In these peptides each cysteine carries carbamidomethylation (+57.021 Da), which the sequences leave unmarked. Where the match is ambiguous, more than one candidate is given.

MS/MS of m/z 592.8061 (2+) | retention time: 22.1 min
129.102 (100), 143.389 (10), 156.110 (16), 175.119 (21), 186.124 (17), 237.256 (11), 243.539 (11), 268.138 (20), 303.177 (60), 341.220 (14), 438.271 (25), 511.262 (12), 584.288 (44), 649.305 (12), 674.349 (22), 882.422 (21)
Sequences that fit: {"[Gln->pyro-Glu]-QRKDELEQR": "high, 99%"}
Chemical formula: C48H81N17O18 | Theoretical neutral mass: 1183.5945 Da | Error: +2.6 ppm | Intensity explained: 48% | Cleavages seen: 4 of 8 | Precursor neutral mass: 1183.598 Da | Order not shown by the fragments: Q1-R2, K3-D4, E5-E7
Matched peaks:
| m/z | ion |
|---|---|
| 175.119 | y1+ |
| 303.177 | y2+ |
| 674.349 | y5+ |
| 268.138 | b2+ |
| 511.262 | b4+ |
| 882.422 | b7+ |
| 584.288 | precursor-NH3++ |

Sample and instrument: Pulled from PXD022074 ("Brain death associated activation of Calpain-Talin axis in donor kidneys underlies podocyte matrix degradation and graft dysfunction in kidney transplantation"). The biological source of the sample is Homo sapiens. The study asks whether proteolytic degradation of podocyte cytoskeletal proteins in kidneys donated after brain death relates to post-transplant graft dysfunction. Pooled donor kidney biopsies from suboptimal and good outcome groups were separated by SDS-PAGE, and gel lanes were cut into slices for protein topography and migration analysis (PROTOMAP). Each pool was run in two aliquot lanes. Experimental condition: run type: fraction series; material: kidney cortex biopsy, pooled; fraction: gel slice 11. The digesting enzyme was trypsin. Note that the instrument was Q Exactive HF.